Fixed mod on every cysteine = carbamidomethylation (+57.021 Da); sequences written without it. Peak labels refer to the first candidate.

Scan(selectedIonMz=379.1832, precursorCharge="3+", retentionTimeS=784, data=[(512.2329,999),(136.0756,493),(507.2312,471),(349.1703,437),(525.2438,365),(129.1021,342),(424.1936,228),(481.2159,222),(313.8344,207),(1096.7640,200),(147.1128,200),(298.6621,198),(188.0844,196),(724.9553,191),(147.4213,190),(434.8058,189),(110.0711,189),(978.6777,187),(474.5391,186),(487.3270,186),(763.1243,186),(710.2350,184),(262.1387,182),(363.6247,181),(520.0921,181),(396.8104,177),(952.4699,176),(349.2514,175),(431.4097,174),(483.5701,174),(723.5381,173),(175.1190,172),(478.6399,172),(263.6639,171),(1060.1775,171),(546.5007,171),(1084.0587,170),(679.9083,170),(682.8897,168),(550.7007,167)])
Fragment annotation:
* 147.1128 = y1 +K
* 262.1387 = y2 +D
* 349.1703 = y3 +S
* 512.2329 = y4 +Y
* 424.1936 = b5
* 525.2438 = b6 +T
* 129.1021 = y1-H2O
* 507.2312 = b6-H2O
* 110.0711 = Imm-H
* 136.0756 = Imm-Y
First choice: SAHGATVYSDK, probability 99%
Formula: C48H74N14O18
Mass error: -2.4 ppm
Explained intensity: 42%
Backbone bonds with an ion: 6 of 10
Neutral mass: 1134.528 Da

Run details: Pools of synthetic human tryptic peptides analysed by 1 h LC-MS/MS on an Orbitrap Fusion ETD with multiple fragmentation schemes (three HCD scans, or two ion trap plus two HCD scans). Conditions of this sample: run type: standard. Fragmentation: HCD. Material: synthetic peptides.